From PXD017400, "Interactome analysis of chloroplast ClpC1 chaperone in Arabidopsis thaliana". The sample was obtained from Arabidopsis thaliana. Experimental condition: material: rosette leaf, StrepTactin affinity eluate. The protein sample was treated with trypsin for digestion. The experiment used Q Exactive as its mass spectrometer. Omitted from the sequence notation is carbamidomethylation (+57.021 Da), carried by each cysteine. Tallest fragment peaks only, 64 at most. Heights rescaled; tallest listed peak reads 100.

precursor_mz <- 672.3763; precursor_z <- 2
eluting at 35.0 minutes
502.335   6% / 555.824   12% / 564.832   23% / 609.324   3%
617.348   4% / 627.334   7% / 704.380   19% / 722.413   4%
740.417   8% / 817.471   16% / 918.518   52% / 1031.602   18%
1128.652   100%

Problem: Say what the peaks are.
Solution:
555.824: y10-H2O++
564.832: y10++
617.348: y5
627.334: internal-PLTISD
704.380: y6
817.471: y7
918.518: y8
1031.602: y9
1128.652: y10

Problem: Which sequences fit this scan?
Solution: SQPLTISDLIEK
Conf.: secure, 99%

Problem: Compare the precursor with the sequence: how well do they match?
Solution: Since the calculated m/z is 672.3745, the error works out to +2.7 ppm.

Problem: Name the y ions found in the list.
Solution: y5, y6, y7, y8, y9 and y10.

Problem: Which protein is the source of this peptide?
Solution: Protein PLASTID TRANSCRIPTIONALLY ACTIVE 16, chloroplastic (PTAC16, Q9STF2), residues 237 to 248 (shared; other genes: 1).